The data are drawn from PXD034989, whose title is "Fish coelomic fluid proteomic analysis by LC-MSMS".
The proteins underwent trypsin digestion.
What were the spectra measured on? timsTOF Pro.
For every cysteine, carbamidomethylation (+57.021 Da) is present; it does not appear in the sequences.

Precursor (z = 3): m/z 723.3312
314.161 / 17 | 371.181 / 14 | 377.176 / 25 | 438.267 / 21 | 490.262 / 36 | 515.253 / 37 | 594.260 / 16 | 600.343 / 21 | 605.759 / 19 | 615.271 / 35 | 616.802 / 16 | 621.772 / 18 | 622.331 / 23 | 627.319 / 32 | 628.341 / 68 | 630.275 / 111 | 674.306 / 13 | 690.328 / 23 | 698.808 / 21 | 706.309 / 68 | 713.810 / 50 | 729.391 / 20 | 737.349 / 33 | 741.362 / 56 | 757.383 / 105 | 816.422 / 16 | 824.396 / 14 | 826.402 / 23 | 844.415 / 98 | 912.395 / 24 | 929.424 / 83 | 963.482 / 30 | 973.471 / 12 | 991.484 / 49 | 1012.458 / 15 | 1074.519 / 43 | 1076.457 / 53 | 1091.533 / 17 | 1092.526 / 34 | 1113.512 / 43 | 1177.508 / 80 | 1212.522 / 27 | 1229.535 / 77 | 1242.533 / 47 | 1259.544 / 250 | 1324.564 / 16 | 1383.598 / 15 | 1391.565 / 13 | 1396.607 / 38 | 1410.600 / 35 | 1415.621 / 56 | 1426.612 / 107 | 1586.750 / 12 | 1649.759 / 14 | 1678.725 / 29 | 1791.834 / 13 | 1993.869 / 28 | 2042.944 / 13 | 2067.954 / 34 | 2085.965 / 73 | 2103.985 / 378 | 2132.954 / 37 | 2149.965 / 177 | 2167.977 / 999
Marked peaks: 314.161 (y5^2), 371.181 (y6^2), 377.176 (y3), 490.262 (y4), 515.253 (b5), 600.343 (a6), 627.319 (y5), 628.341 (b6), 674.306 (y12-CH4SO^2), 706.309 (y12^2), 729.391 (a7), 741.362 (y6), 757.383 (b7), 816.422 (a8), 826.402 (b8-H2O), 844.415 (b8), 912.395 (y8-NH3), 929.424 (y8), 963.482 (a9), 973.471 (b9-H2O), 991.484 (b9), 1012.458 (y9-CH4SO), 1074.519 (b10-H2O), 1076.457 (y9), 1092.526 (b10), 1113.512 (y10-CH4SO), 1177.508 (y10), 1324.564 (y11), 1410.600 (b13-NH3), 1678.725 (b15), 1993.869 (b18), 2167.977 (p)
Possible peptides: {"RAETGLESFTM(ox)GMNHLSDR": "confident"}
Mods: oxidation on M11 | Elemental formula: C88H142N28O32S2 | Mass error: -3.2 ppm | Backbone bonds with an ion: 12 of 18 | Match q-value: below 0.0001 | From protein: Cathepsin propeptide inhibitor domain-containing protein (A0A674F6Q9) | Position in protein: 49-67 | Precursor neutral mass: 2166.972 Da | Order taken from the database: R1-G5, G12-M13, S17-D18